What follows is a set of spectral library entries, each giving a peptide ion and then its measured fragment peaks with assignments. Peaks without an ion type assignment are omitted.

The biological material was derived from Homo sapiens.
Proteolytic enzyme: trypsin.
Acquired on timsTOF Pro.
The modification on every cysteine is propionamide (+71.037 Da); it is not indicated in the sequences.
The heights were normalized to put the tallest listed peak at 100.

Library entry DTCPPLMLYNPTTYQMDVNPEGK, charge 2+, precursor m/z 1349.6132
(430.23, 12) [y4]
(488.17, 7) [b4]
(544.27, 13) [y5]
(643.33, 4) [y6]
(698.33, 24) [b6]
(788.86, 5) [y14-NH3^2]
(829.35, 14) [b7]
(889.42, 16) [y8]
(942.44, 22) [b8]
(1017.47, 7) [y9]
(1105.50, 6) [b9]
(1219.54, 10) [b10]
(1479.68, 16) [y13]
(2308.09, 100) [y20]
ID confidence: 99%